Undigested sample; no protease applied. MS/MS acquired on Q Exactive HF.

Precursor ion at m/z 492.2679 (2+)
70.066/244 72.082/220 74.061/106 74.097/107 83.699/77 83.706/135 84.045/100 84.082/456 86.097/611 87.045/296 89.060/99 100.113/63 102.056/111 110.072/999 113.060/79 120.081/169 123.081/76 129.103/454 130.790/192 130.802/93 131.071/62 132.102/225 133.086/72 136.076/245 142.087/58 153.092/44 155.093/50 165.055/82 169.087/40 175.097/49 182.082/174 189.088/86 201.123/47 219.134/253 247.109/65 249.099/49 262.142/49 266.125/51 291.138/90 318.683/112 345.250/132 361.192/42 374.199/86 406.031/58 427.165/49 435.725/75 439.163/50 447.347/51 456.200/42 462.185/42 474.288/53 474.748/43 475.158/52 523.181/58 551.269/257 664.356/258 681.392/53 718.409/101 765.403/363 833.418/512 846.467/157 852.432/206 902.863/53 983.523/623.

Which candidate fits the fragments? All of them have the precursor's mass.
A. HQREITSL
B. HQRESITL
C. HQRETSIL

Chosen: A (HQREITSL).

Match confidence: 99%
Fragment ions: 132.10 y1 | 219.13 y2 | 718.41 y6 | 846.47 y7 | 266.13 b2 | 551.27 b4 | 664.36 b5 | 765.40 b6 | 852.43 b7 | 201.12 y2-H2O | 249.10 b2-NH3 | 374.20 b6-H2O++ | 983.52 precursor | 74.06 immonium T | 84.05 immonium E-H2O | 86.10 immonium L/I | 102.06 immonium E | 110.07 immonium H